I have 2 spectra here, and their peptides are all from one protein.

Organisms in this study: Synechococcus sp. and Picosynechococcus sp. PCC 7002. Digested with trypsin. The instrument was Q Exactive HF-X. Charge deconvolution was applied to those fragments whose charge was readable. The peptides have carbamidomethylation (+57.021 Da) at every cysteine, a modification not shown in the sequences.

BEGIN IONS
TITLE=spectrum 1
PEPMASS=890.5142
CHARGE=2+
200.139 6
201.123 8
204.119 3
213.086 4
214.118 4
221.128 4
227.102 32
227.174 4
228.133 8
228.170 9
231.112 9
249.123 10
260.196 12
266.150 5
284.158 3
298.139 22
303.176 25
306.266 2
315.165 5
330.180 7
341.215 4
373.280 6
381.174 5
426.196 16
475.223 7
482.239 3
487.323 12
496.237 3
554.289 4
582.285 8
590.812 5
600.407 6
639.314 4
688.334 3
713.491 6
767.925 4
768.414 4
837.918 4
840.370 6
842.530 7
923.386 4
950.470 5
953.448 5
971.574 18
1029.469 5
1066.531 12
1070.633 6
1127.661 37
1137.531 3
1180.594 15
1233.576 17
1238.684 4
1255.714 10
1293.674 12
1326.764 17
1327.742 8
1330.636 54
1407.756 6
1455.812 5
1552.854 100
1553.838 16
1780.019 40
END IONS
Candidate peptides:
  KVPEAQGVEELINLIK - firm, 99%
Peak labels:
b2: 228.170
y2: 260.196
int PEA: 298.139
int LIN: 341.215
y3: 373.280
int PEAQ: 426.196
y4: 487.323
int PEAQGV: 582.285
b11++: 590.812
y5: 600.407
y6: 713.491
y14-H2O++: 767.925
y14-NH3++: 768.414
y7: 842.530
y8: 971.574
y9: 1070.633
y10: 1127.661
y11-NH3: 1238.684
y11: 1255.714
y12: 1326.764
b13: 1407.756
y13: 1455.812
y14: 1552.854
precursor: 1780.019

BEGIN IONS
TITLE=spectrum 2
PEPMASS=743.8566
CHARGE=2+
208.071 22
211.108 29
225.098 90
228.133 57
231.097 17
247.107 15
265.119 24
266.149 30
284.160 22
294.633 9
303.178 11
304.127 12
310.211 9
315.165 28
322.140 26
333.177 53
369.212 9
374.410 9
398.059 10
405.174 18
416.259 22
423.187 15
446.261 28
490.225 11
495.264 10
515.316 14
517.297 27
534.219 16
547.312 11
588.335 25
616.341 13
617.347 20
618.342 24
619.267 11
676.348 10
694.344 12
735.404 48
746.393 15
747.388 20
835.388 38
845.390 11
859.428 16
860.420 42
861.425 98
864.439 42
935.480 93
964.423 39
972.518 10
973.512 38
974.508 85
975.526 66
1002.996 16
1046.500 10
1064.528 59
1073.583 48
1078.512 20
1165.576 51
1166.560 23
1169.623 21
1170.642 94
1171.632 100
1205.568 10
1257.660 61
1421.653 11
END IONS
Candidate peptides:
  TGYTEAEFAAIGEK - firm, 99%
Peak labels:
b3-H2O: 304.127
y3-H2O: 315.165
b3: 322.140
y3: 333.177
b4-H2O: 405.174
b4: 423.187
y4: 446.261
y5: 517.297
b5-H2O: 534.219
y6: 588.335
y7: 735.404
y8: 864.439
y9: 935.480
y10: 1064.528
y11: 1165.576

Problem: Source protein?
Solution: 4-hydroxy-3-methylbut-2-en-1-yl diphosphate synthase (ferredoxin) (ispG, B1XHZ7, Picosynechococcus sp.).

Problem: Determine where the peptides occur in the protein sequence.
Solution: TGYTEAEFAAIGEK (139-152), KVPEAQGVEELINLIK (381-396).

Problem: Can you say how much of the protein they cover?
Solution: They account for 30 of the protein's 406 residues (7%).